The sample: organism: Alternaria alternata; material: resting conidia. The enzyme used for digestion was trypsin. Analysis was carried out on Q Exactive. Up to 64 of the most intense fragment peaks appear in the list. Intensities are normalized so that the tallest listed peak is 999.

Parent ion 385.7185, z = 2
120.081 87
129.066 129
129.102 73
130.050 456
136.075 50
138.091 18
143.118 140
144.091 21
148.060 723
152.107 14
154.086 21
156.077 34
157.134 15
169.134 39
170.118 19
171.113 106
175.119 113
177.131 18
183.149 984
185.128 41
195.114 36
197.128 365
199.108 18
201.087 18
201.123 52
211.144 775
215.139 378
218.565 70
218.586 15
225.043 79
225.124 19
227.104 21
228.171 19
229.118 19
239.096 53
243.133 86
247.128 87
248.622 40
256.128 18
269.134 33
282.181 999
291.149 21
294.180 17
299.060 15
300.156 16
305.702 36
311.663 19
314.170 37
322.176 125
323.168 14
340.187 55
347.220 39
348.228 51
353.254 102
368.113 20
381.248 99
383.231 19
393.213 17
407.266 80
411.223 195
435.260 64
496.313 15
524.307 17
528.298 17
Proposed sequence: APIELVE (40%); APLELVE (40%)
I/L variants: identical fragment masses.
Precursor neutral mass: 769.422 Da
Assignments (best match): 148.060 y1, 247.128 y2, 282.181 b3, 411.223 b4, 524.307 b5, 130.050 y1-H2O, 229.118 y2-H2O, 393.213 b4-H2O, 383.231 a4, 496.313 a5, 322.176 int(PIE-H2O), 340.187 int(PIE)